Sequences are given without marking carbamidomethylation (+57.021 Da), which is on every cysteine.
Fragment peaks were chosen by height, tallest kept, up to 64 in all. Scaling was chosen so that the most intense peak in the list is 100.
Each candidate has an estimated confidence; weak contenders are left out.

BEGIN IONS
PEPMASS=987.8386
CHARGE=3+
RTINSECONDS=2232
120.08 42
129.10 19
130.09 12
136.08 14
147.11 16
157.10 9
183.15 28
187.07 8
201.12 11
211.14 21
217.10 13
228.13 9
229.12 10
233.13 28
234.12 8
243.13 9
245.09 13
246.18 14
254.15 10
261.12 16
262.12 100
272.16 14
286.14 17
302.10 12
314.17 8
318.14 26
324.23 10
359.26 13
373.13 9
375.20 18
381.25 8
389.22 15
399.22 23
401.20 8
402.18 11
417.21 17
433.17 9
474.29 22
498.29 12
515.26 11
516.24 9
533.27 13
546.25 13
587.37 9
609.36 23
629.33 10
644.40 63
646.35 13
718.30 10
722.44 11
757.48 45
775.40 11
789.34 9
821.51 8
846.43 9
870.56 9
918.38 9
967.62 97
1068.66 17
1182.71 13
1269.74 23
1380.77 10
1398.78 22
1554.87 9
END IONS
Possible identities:
1. FNISALEAGEDPYGVESNTPIIGLDLVK (confident)
Mods: none
Error: -2.7 ppm
Cleavages seen: 20 of 27
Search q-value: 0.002
Measured neutral mass: 2960.494 Da
Fragment annotation:
mz,ion
147.11,y1
246.18,y2
359.26,y3
474.29,y4
587.37,y5
644.40,y6
757.48,y7
870.56,y8
967.62,y9
1068.66,y10
1182.71,y11
1269.74,y12
1398.78,y13
1554.87,y15
262.12,b2
375.20,b3
533.27,b5
646.35,b6
775.40,b7
846.43,b8
129.10,y1-H2O
130.09,y1-NH3
1380.77,y13-H2O
245.09,b2-NH3
515.26,b5-H2O
516.24,b5-NH3
629.33,b6-NH3
234.12,a2
157.10,internal GV
183.15,internal PI-CO
187.07,internal GE
201.12,internal IS
211.14,internal PI
228.13,internal NI
229.12,internal VE
233.13,internal PY-CO
243.13,internal LE
254.15,internal ISA-H2O
261.12,internal PY
272.16,internal ISA
286.14,internal GVE
302.10,internal GED
314.17,internal ALE
318.14,internal PYG
324.23,internal PII
373.13,internal AGED
381.25,internal PIIG
399.22,internal IGLD
401.20,internal SALE
417.21,internal PYGV
433.17,internal DPYG
546.25,internal PYGVE
609.36,internal PIIGLD
120.08,imm. F
136.08,imm. Y

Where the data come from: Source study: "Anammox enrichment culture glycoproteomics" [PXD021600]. The study's record names Candidatus Kuenenia stuttgartensis and Candidatus Brocadia sapporoensis. Peptides were produced with trypsin as the protease. MS instrument: Q Exactive | fragmentation: HCD.